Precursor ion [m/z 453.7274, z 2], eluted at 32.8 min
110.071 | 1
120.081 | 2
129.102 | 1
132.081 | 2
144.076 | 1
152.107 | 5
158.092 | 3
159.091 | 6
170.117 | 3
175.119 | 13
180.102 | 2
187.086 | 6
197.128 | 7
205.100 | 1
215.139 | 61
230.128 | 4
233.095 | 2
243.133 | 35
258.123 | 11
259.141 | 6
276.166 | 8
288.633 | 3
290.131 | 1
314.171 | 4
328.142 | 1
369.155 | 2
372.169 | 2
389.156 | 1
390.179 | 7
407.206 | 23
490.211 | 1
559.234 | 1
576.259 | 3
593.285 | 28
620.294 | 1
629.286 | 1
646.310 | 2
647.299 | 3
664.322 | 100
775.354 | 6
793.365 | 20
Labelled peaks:
y1: 175.119
y2: 276.166
y3: 407.206
y4: 593.285
y5: 664.322
y6: 793.365
b2: 243.133
b3: 314.171
y1-NH3: 158.092
y2-NH3: 259.141
y3-NH3: 390.179
y4-NH3: 576.259
y4-NH3++: 288.633
y5-H2O: 646.310
y5-NH3: 647.299
y6-H2O: 775.354
a2: 215.139
int MT-CO: 205.100
int AW-CO: 230.128
int MT: 233.095
int AW: 258.123
int AWMT: 490.211
imm W: 159.091
First choice: LQ[+0.9840]AWMTR (firm, 99%)
Modified residues: deamidation on Q2 | Formula: C40H63N11O11S | Monoisotopic mass: 905.4429 Da | Precursor mass error: -2.9 ppm | Share of listed intensity explained: 89% | Source protein: Sorting nexin-9 (SNX9, Q9Y5X1) | Protein positions: 331-337 | Observed mass: 905.440 Da | Order not fixed by the main ion series: none

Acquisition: Species sampled: Homo sapiens. Digestion enzyme: trypsin. Precursors were fragmented using HCD.